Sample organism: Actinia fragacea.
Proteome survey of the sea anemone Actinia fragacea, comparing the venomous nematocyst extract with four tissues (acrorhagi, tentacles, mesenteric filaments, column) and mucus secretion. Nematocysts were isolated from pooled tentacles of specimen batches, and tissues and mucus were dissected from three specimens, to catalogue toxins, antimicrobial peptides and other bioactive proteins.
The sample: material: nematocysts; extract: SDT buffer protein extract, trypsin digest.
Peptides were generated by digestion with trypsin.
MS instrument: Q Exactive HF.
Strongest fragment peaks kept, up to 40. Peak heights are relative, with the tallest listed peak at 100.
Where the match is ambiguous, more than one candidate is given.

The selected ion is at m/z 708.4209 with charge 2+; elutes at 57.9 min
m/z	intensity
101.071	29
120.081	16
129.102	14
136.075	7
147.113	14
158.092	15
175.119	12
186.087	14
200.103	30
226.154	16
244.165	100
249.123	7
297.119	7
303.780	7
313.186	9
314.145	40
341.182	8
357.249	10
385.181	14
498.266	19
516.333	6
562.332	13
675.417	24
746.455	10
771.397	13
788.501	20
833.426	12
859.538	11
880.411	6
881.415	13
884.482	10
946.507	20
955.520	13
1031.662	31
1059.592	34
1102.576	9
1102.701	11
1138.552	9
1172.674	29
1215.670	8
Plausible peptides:
  NAQAPTHLLIIPK [confident]
Monoisotopic mass: 1414.8296 Da; Error: -1.7 ppm; Intensity explained: 70%; Bond coverage: 8 of 12; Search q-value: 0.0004; Measured neutral mass: 1414.827 Da; Peptide ends: one end was not made by the enzyme; Order not fixed by the main ion series: N1-A2, P5-L8
What each peak is: 101.071 = immonium Q | 129.102 = y1-H2O | 147.113 = y1 | 158.092 = a2 | 186.087 = b2 | 200.103 = AQ internal | 226.154 = y2-H2O | 244.165 = y2 | 297.119 = b3-NH3 | 314.145 = b3 | 357.249 = y3 | 385.181 = b4 | 516.333 = y9^2+ | 562.332 = PTHLL internal | 675.417 = PTHLLI internal | 833.426 = b8 | 946.507 = b9 | 1031.662 = y9 | 1059.592 = b10 | 1102.701 = y10 | 1172.674 = b11